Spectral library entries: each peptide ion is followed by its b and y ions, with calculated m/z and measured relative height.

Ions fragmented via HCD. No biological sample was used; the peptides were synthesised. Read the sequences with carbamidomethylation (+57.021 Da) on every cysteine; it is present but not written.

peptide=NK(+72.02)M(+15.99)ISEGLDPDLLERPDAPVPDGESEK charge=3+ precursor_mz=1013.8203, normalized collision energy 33
147.113[13] <y1>
315.166[75] <b2>
363.187[14] <y3>
462.202[41] <b3>
549.251[39] <y5>
761.331[49] <y7>
876.444[9] <y16++>
957.452[13] <y9>
982.484[100] <y18++>
1028.490[19] <y10>
1039.997[13] <y19++>
1125.050[29] <y21++>
1233.088[20] <y23++>
1240.569[9] <y12>

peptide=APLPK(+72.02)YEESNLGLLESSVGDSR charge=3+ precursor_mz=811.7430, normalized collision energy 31
169.097[10] <b2>
175.119[41] <y1>
262.151[100] <y2>
282.181[12] <b3>
310.654[1] <y6++>
354.170[4] <y7++>
377.178[8] <y3>
379.234[3] <b4>
418.691[3] <y8++>
434.199[32] <y4>
436.232[7] <b7++>
475.233[12] <y9++>
500.753[1] <b8++>
533.268[17] <y5>
579.350[13] <b5>
601.290[10] <b10++>
620.300[36] <y6>
657.832[25] <b11++>
686.343[30] <b12++>
707.332[92] <y7>
742.413[21] <b6>
742.885[4] <b13++>
781.886[2] <y15++>
799.427[10] <b14++>
836.374[75] <y8>
871.456[16] <b7>
949.458[65] <y9>
1000.499[21] <b8>
1000.515[21] <b18++>
1062.543[12] <y10>
1076.524[1] <y19++>
1086.539[1] <b20++>
1087.531[10] <b9>
1119.564[38] <y11>
1201.573[25] <b10>
1314.658[6] <b11>
1346.691[2] <y13>
1371.679[23] <b12>
1484.763[1] <b13>

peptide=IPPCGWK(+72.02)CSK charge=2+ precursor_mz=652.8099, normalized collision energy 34
147.113[100] <y1>
211.144[39] <b2>
234.145[29] <y2>
308.197[10] <b3>
594.292[13] <y4>
837.392[15] <y6>

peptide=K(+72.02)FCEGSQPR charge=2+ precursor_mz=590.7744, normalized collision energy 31
175.119[100] <y1>
272.172[19] <y2>
337.167[95] <y6++>
348.192[19] <b2>
400.230[6] <y3>
487.262[5] <y4>
544.284[33] <y5>
673.326[23] <y6>
694.286[2] <b5>
1006.430[1] <b8>

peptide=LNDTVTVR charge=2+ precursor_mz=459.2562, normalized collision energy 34
175.119[51] <y1>
228.134[31] <b2>
274.187[7] <y2>
343.161[6] <b3>
375.235[42] <y3>
402.714[3] <y7++>
444.209[1] <b4>
474.303[45] <y4>
575.351[58] <y5>
690.378[100] <y6>
804.421[76] <y7>

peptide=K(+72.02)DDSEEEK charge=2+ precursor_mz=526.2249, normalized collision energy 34
147.113[26] <y1>
431.177[62] <b3>
453.172[4] <b7++>
518.209[100] <b4>